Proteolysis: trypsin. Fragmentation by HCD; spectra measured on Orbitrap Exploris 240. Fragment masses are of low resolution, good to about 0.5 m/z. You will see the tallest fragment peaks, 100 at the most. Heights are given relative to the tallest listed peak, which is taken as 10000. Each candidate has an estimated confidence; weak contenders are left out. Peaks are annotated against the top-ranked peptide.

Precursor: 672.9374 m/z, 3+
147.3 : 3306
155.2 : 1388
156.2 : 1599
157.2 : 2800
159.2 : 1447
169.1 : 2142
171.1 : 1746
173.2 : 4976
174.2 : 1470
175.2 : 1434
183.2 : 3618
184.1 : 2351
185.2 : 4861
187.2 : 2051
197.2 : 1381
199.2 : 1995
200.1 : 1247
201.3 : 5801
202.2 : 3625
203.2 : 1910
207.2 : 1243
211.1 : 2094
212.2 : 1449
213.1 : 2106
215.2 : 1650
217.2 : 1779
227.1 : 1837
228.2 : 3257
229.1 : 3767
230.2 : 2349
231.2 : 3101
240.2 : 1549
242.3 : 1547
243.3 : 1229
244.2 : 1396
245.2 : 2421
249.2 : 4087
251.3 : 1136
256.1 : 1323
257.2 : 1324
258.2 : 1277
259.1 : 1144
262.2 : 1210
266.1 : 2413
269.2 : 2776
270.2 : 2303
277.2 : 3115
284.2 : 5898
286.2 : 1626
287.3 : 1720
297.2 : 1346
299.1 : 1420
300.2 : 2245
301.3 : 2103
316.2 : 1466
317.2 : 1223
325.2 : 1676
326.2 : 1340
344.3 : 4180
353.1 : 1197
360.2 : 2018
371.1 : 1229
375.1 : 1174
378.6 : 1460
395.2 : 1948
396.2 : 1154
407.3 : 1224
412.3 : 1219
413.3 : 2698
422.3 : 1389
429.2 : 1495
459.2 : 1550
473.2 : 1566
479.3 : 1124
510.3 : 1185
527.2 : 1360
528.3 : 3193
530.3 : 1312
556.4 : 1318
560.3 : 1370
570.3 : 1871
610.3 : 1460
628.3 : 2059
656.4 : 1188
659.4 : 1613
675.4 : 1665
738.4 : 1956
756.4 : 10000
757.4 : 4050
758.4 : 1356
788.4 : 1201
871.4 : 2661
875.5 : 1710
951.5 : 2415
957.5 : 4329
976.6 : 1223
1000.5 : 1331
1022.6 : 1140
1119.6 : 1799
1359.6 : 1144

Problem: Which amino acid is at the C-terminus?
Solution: Lysine, symbol K.

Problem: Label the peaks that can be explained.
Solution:
- y1, 147.3
- y2, 284.2
- a4, 287.3
- b4-H2O, 297.2
- y3-H2O, 395.2
- y3, 413.3
- y4-H2O, 510.3
- b6-H2O, 527.2
- y4, 528.3
- y5, 659.4
- y6-H2O, 738.4
- y6, 756.4
- y6 iso1, 757.4
- y7, 871.4
- y8, 1000.5
- y11, 1359.6

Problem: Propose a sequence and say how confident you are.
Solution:
1. GGSLDDLDDEEDPMDEHK [99%]

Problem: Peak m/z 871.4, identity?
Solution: At m/z 871.4 the ion is y7, which denotes the last 7 residues (DPMDEHK), charge 1+.

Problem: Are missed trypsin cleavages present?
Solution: There are none.

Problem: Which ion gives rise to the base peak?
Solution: m/z 756.4 = y6; the last 6 residues (PMDEHK), charge 1+.

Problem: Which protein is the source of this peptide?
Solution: Mitochondrial intermembrane space import and assembly protein 40-B (726337, A0A7M7GV56), residues 104 to 121.